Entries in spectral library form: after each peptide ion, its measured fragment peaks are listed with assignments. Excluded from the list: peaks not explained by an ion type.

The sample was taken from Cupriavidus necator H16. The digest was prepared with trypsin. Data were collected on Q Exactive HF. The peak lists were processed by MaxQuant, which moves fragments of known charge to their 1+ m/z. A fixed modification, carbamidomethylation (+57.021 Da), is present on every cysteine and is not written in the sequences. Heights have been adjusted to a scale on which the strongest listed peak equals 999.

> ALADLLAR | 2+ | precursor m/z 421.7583
157.1337 999 a2
175.1197 251 y1
185.1289 322 b2
229.1311 76 y2-NH3
246.1550 73 y2
359.2404 65 y3
472.3233 193 y4
587.3491 119 y5
658.3900 400 y6
How sure: firm, 99%

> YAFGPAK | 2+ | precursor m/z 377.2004
120.0811 101 imm(F)
127.0869 34 int(GP-CO)
129.1025 94 y1-H2O
130.0863 44 y1-NH3
136.0759 999 imm(Y)
141.1025 31 int(PA-CO)
147.1129 83 y1
155.0817 44 int(GP)
169.0971 33 int(PA)
207.1131 250 a2
218.1502 31 y2
226.1190 31 int(GPA)
235.1080 48 b2
297.1928 13 y3-H2O
302.1507 32 int(FGP)
315.2031 112 y3
372.2245 134 y4
519.2933 107 y5
590.3301 80 y6
How sure: firm, 99%

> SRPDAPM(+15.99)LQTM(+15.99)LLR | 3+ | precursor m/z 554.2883
101.0715 118 imm(Q)
175.1188 380 y1
185.0936 77 int(PD-CO)
213.0862 71 int(PD)
227.1149 156 b2-NH3
244.1401 94 b2
245.0950 111 int(PM(+15.99))
288.2038 106 y2
401.2862 101 y3
456.2203 298 b4
484.3264 69 y4-CH4SO
527.2562 999 b5
585.3714 246 y5-CH4SO
649.3677 201 y5
713.4329 165 y6-CH4SO
771.3444 175 b7
890.5039 75 y7
How sure: firm, 99%

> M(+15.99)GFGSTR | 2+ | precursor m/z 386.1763
120.0811 875 imm(F)
141.0660 220 b2-CH4SO
158.0927 254 y1-NH3
175.1198 410 y1
177.0698 314 a2
205.0638 253 b2
259.1435 120 y2-NH3
288.1360 175 b3-CH4SO
363.1988 208 y3
420.2216 999 y4
567.2859 169 y5
624.3120 257 y6
How sure: firm, 99%

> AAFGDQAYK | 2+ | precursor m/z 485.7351
101.0716 38 imm(Q)
115.0870 287 a2
120.0810 999 imm(F)
129.1025 200 y1-H2O
130.0865 100 y1-NH3
136.0762 125 imm(Y)
143.0820 130 b2
147.1127 173 y1
310.1758 61 y2
372.1530 38 int(GDQA)
381.2127 33 y3
624.2971 25 y5
681.3195 140 y6
828.3908 52 y7
How sure: firm, 99%

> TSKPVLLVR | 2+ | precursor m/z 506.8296
112.0875 50 imm(R-NH3)
158.0927 101 y1-NH3
161.0923 134 a2
175.1193 533 y1
189.0869 49 b2
310.2139 63 int(PVL)
387.2710 33 y3
500.3582 73 y4
599.4276 55 y5
696.4778 999 y6
How sure: firm, 99%